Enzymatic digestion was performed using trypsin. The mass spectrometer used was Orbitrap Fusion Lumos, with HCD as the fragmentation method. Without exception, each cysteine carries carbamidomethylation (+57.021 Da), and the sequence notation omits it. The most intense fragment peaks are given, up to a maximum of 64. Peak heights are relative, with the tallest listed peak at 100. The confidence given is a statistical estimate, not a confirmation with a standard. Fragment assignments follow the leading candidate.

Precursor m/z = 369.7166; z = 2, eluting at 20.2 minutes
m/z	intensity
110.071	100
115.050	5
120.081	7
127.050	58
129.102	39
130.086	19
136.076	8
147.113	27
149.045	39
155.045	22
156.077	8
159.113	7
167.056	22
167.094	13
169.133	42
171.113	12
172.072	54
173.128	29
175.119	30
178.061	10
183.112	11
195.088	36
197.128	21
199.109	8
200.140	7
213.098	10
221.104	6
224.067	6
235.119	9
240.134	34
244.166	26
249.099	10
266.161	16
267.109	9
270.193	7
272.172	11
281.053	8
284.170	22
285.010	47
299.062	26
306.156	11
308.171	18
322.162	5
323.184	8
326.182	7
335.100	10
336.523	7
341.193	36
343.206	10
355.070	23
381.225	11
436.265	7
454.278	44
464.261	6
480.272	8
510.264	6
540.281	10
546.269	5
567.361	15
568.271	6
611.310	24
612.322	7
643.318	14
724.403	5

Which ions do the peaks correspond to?
y1 +K (147.113) | y2 +H (284.170) | y3 +G (341.193) | y4 +L (454.278) | y5 +I (567.361) | b2 +GN (172.072) | y1-H2O (129.102) | y1-NH3 (130.086) | y2-H2O (266.161) | y3-H2O (323.184) | y4-H2O (436.265) | b2-NH3 (155.045) | int(LGH) (308.171) | imm H (110.071)

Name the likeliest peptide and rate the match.
GNILGHK (near certain, 99%)

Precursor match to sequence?
The m/z should be 369.7165 in theory, so the error is +0.3 ppm.

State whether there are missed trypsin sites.
Zero missed sites.

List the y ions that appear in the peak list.
y1, y2, y3, y4 and y5.